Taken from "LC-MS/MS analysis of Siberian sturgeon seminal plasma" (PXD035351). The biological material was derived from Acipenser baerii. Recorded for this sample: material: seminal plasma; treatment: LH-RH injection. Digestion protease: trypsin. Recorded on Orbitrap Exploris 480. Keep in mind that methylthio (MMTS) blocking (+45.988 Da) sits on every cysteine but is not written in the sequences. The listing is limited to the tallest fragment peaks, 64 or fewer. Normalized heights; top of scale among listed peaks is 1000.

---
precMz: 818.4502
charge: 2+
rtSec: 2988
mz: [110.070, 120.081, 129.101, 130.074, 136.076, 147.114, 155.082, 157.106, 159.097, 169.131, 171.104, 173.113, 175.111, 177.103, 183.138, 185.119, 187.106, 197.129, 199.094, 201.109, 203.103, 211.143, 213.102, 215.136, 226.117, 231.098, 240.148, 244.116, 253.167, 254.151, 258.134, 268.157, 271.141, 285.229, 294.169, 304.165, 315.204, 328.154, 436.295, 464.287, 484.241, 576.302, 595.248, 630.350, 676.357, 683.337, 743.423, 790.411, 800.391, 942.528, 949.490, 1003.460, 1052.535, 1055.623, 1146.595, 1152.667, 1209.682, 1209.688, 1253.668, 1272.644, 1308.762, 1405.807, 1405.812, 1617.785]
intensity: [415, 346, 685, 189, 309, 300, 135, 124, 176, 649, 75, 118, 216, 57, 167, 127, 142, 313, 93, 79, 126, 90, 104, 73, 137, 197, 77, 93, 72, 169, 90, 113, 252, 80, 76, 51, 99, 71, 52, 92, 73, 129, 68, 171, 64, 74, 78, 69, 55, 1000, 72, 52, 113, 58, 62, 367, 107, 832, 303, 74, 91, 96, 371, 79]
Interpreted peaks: y1 147.114 | a2 203.103 | b2 231.098 | int(PVG) 254.151 | b3 328.154 | int(PVGPL) 464.287 | b5 484.241 | b7-H2O 676.357 | int(PNTLQE) 683.337 | y8 942.528 | y9 1055.623 | y10 1152.667 | y11 1209.682 | y12 1308.762 | y13 1405.807
Ranked matches:
1. TEPVGPLPNTLQELK (prob. 99%)
PTMs: none; Theoretical neutral mass: 1634.8879 Da; Error: -1.3 ppm; Bonds covered: 7 of 14; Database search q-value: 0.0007; Measured neutral mass: 1634.886 Da; Specificity: one end was not made by the enzyme; Order not shown by the fragments: T1-E2, P8-L14